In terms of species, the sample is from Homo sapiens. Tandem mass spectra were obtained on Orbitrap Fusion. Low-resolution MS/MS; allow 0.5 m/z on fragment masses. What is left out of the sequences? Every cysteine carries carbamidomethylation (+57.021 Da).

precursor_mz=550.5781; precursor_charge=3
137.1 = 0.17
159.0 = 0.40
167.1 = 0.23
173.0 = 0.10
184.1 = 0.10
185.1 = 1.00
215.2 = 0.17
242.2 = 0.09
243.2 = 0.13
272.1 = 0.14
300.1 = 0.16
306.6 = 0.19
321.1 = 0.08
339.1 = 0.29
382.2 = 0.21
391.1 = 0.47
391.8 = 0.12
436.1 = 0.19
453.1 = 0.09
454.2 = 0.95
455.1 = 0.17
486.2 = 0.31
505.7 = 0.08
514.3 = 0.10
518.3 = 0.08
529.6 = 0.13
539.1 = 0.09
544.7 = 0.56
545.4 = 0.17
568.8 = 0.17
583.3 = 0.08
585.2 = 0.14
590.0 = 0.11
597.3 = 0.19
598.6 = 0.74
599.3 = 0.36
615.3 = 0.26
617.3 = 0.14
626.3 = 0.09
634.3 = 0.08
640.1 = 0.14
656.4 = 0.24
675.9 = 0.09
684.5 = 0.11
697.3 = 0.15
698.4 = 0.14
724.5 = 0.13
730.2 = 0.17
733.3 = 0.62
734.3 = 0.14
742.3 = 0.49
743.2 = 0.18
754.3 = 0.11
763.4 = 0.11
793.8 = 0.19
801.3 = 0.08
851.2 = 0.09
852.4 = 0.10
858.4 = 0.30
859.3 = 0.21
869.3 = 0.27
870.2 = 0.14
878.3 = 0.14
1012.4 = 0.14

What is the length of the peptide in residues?
12 residues in total.

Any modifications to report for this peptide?
The answer is yes: a heavy SILAC label on R1, a heavy SILAC label on R8 and a heavy SILAC label on R12.

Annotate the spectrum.
imm(W) (159.0), y1-H2O (167.1), y1 (185.1), y2 (300.1), b3-H2O or b5(2+) (321.1), b3 (339.1), y5(2+) (391.1), b4-H2O (436.1), b4 (454.2), b4 13C (455.1), y3 (486.2), y7(2+) (505.7), b8(2+) (518.3), prec-H2O(3+) (544.7), y4-H2O (597.3), y8(2+) (598.6), y4 (615.3), y9(2+) (656.4), b10(2+) (675.9), b11(2+) (733.3), y11(2+) (742.3), b6 (754.3), y5-H2O (763.4), b7 (869.3), b7 13C (870.2)

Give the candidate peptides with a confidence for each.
{"R[Label:13C(6)15N(4)]GDDWNDR[Label:13C(6)15N(4)]EWDR[Label:13C(6)15N(4)]": "99%"}

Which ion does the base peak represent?
The peak at m/z 185.1 comes from y1, that is, the last residue (R), charge 1+.